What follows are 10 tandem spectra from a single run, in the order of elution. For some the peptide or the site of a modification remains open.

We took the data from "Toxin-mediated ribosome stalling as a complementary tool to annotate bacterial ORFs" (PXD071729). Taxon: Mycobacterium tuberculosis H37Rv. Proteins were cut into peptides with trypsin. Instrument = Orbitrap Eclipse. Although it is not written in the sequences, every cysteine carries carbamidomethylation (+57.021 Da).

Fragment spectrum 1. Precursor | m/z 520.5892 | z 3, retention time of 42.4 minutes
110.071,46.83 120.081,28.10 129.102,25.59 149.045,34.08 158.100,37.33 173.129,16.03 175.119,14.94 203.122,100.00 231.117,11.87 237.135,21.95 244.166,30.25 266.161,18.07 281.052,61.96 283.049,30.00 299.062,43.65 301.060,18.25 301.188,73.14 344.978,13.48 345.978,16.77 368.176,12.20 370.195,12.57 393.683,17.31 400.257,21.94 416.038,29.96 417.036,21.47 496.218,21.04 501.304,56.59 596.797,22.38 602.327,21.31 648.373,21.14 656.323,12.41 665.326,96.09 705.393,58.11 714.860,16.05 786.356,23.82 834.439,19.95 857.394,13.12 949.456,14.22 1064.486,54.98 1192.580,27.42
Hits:
#1 MVHKDDEGFTVGPK (secure)
Mass error: +0.5 ppm | Share of listed intensity explained: 66% | Bond coverage: 12 of 13 | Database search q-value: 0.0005 | Precursor neutral mass: 1558.746 Da | Specificity: one end was not made by the enzyme | Order not shown by the fragments: P13-K14
Ions assigned: 203.12 [a2] | 665.33 [y12(2+)] | 301.19 [y3] | 705.39 [y7] | 501.30 [y5] | 1064.49 [y10] | 110.07 [H immonium] | 244.17 [y2] | 120.08 [F immonium] | 1192.58 [y11] | 129.10 [y1-H2O] | 596.80 [y11(2+)] | 237.14 [internal-VH] | 400.26 [y4] | 648.37 [y6] | 496.22 [internal-HKDD] | 834.44 [y8] | 266.16 [internal-HK] | 714.86 [y13(2+)] | 949.46 [y9] | 656.32 [y12-H2O(2+)] | 368.18 [b3] | 231.12 [b2]

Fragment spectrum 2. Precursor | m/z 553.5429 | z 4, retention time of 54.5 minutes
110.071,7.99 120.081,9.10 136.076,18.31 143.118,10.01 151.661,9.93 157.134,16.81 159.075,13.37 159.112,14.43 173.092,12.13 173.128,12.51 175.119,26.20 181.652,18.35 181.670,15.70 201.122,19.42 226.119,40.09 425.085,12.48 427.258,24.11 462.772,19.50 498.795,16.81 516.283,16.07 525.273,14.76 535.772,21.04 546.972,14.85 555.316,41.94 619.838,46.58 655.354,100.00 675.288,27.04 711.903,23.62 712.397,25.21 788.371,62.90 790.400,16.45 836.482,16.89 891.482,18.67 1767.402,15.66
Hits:
#1 RM(+15.99)QADGLIAENAAPAGTPVRR as its M+1 isotope (probable)
Share of listed intensity explained: 57% | Bond coverage: 8 of 20 | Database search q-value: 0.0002 | Precursor neutral mass: 2210.142 Da (M+1 peak) | Order not shown by the fragments: R1-G6, N11-A12, P14-R20
Ions assigned: 655.35 [y13(2+)] | 788.37 [b7] | 619.84 [y12(2+)] | 555.32 [y11(2+)] | 226.12 [internal-PAG] | 675.29 [b6] | 175.12 [y1] | 427.26 [y8(2+)] | 711.90 [y14(2+)] | 462.77 [y9(2+)] | 836.48 [y8-NH3] | 159.08 [internal-GT]

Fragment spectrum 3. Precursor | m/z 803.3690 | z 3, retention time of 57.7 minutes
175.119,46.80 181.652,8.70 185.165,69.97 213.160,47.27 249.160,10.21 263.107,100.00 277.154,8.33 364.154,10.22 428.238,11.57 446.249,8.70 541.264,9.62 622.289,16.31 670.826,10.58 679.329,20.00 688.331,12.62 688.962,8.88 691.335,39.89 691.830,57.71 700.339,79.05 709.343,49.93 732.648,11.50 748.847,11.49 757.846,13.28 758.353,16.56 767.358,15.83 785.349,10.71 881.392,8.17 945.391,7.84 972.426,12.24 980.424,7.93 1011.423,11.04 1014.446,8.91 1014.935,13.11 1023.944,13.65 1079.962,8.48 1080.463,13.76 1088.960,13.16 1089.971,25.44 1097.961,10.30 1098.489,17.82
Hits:
#1 IVMSTNNDDPAGACRPFDRDR as its M+1 isotope (probable)
Share of listed intensity explained: 44% | Bond coverage: 5 of 20 | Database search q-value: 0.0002 | Precursor neutral mass: 2407.085 Da (M+1 peak) | Order not shown by the fragments: I1-V2, M3-N6, N7-D9, P10-D18, R19-D20
Ions assigned: 700.34 [y12-H2O(2+)] | 185.17 [a2] | 709.34 [y12(2+)] | 213.16 [b2] | 175.12 [y1] | 758.35 [y13-H2O(2+)+i] | 1023.94 [y18-NH3(2+)] | 757.85 [y13-H2O(2+)] | 1088.96 [y19-H2O(2+)] | 428.24 [y3-H2O] | 446.25 [y3] | 881.39 [y15(2+)] | 980.42 [y17-NH3(2+)]

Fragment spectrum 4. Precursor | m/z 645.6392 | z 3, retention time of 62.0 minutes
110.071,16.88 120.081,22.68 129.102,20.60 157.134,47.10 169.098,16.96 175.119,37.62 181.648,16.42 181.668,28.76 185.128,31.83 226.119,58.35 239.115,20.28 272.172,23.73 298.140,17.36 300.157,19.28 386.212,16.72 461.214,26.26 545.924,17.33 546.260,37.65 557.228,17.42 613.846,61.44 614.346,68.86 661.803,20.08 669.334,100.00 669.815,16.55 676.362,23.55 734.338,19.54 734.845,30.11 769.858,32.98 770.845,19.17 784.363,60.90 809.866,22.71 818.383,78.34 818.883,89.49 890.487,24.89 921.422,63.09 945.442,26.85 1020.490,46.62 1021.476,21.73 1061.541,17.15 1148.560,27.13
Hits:
#1 IADPAEW(+3.99)QVHDGPENPR (probable)
Mass error: +2.0 ppm | Share of listed intensity explained: 61% | Bond coverage: 12 of 16 | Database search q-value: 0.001 | Precursor neutral mass: 1933.896 Da | Order not shown by the fragments: I1-A2, W7-Q8, G12-E14
Ions assigned: 669.33 [y6] | 818.88 [y14(2+)+i] | 818.38 [y14(2+)] | 921.42 [y8] | 784.36 [y7] | 157.13 [a2] | 1020.49 [y9] | 175.12 [y1] | 769.86 [y13(2+)] | 185.13 [b2] | 734.85 [y12(2+)+i] | 461.21 [y8(2+)] | 272.17 [y2] | 809.87 [y14-NH3(2+)] | 734.34 [y12(2+)] | 300.16 [b3] | 298.14 [internal-PAE] | 545.92 [y14(3+)] | 169.10 [internal-PA] | 110.07 [H immonium] | 386.21 [y3] | 669.82 [y11(2+)]

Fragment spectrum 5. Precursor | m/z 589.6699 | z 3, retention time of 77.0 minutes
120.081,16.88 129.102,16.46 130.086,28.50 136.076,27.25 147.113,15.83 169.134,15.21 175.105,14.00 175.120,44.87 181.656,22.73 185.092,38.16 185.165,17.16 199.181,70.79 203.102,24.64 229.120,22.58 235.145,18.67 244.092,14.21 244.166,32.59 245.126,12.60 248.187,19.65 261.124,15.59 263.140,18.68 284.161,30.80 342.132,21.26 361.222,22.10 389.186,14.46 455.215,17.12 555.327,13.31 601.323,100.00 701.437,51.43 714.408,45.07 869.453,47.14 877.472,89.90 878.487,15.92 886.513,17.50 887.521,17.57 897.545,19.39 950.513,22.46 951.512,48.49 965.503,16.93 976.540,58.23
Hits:
#1 IRDLGAQDPVLAQTLR as its M+1 isotope (favoured)
Precursor neutral mass: 1765.988 Da (M+1 peak)
Ions assigned: 701.44 [y6] | 869.45 [b8] | 175.12 [y1] | 897.55 [y8] | 555.33 [b5]

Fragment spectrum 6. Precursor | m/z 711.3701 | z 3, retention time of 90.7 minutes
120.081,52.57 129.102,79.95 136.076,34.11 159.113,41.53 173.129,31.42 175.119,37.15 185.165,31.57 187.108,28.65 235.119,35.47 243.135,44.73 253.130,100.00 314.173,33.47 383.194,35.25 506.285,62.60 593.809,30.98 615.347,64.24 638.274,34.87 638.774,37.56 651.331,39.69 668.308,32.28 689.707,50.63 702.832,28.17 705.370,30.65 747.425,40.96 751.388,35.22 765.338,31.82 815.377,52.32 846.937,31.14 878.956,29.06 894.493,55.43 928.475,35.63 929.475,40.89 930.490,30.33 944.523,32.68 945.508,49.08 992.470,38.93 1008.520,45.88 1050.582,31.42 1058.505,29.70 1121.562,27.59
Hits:
#1 FAGVKEEAIKELFSM(+15.99)SATR as its M+2 isotope (uncertain)
Precursor neutral mass: 2131.088 Da (M+2 peak)
Ions assigned: 120.08 [F immonium] | 815.38 [y7] | 945.51 [b9] | 929.48 [b9-NH3+i] | 175.12 [y1] | 928.48 [b9-NH3] | 668.31 [y6]

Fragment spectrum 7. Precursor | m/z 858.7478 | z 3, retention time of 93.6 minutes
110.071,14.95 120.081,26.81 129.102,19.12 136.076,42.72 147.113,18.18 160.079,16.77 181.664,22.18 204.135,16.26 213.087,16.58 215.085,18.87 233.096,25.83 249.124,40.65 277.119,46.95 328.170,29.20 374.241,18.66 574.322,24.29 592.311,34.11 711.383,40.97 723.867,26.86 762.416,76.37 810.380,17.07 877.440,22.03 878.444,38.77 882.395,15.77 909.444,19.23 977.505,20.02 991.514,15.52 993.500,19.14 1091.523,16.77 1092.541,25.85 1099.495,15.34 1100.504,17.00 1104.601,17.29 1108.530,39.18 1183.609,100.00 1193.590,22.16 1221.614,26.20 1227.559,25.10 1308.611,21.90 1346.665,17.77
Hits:
#1 MTIWGNHSATQYPDLFHAEVAGK as its M+1 isotope (probable)
Share of listed intensity explained: 50% | Bond coverage: 10 of 22 | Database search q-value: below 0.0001 | Precursor neutral mass: 2573.222 Da (M+1 peak) | Order not shown by the fragments: I3-T10, P13-F16, A18-E19, V20-A21
Ions assigned: 1183.61 [y11] | 136.08 [Y immonium] | 711.38 [y7] | 592.31 [y11(2+)] | 328.17 [b3-H2O] | 120.08 [F immonium] | 1221.61 [y22(2+)] | 233.10 [b2] | 1227.56 [b11] | 574.32 [y6] | 129.10 [y1-H2O] | 215.09 [b2-H2O] | 374.24 [y4] | 147.11 [y1] | 1346.67 [y12] | 1100.50 [b19(2+)] | 213.09 [internal-PD] | 204.14 [y2] | 1099.50 [b10] | 110.07 [H immonium]

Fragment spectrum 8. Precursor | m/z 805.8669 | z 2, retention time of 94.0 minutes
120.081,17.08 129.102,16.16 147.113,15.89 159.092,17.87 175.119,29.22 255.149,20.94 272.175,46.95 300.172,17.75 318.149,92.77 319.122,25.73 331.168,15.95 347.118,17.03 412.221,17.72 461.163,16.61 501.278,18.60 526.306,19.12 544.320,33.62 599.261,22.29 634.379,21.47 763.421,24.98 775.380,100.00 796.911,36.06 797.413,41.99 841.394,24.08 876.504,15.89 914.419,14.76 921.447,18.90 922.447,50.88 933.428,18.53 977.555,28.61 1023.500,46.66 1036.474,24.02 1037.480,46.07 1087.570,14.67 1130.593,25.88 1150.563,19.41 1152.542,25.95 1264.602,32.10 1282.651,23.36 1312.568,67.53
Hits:
#1 CWNIDFDDAGAIGR as its M+1 isotope (favoured)
Precursor neutral mass: 1609.719 Da (M+1 peak)
Ions assigned: 922.45 [y9+i] | 1037.48 [y10+i] | 544.32 [y6] | 175.12 [y1] | 319.12 [a2] | 1036.47 [y10] | 921.45 [y9] | 159.09 [W immonium] | 120.08 [F immonium] | 347.12 [b2] | 461.16 [b3]

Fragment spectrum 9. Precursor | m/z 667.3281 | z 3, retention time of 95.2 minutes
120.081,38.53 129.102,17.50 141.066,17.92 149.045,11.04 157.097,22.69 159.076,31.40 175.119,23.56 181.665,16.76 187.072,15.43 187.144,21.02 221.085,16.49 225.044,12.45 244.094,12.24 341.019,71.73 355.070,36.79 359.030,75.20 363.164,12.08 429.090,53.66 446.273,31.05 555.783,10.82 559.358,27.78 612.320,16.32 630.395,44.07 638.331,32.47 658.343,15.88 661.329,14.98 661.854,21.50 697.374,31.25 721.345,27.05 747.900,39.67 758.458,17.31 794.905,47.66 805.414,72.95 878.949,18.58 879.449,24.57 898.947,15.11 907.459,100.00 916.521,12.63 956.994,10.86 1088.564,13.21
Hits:
#1 GEGFDTAVIGDGTQALTAVR with a sodium ion in place of a proton (+21.982 Da) (unlocalised) (probable)
Precursor neutral mass: 1998.962 Da
Ions assigned: 907.46 [y18(2+)] | 805.41 [y16(2+)] | 630.40 [y6] | 747.90 [y15(2+)] | 120.08 [F immonium] | 159.08 [a2] | 697.37 [y14(2+)] | 446.27 [y4] | 559.36 [y5] | 879.45 [y17(2+)+i] | 175.12 [y1] | 661.85 [y13(2+)] | 878.95 [y17(2+)] | 758.46 [y7] | 612.32 [y12(2+)] | 187.07 [b2] | 898.95 [y18-NH3(2+)] | 661.33 [precursor-H2O(3+)] | 916.52 [y9] | 244.09 [b3] | 555.78 [y11(2+)]

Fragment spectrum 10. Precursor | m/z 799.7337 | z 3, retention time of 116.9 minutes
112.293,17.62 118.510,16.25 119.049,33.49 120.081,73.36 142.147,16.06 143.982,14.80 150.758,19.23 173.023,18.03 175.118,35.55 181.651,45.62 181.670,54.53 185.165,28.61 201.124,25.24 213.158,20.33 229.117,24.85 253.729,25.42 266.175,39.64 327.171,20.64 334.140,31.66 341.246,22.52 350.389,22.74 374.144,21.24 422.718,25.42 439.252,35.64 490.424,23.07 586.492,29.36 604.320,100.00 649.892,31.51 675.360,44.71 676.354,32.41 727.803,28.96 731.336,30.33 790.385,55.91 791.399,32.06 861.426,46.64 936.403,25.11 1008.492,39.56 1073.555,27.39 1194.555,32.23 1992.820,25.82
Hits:
#1 VIPSDANFVLFGEFADAPAAW(+3.99)R (outside chance)
Precursor neutral mass: 2396.179 Da
Ions assigned: 604.32 [y5] | 120.08 [F immonium] | 790.39 [y7] | 861.43 [y8] | 675.36 [y6] | 1008.49 [y9] | 175.12 [y1] | 1194.56 [y11] | 334.14 [internal-FGE] | 185.17 [a2] | 213.16 [b2]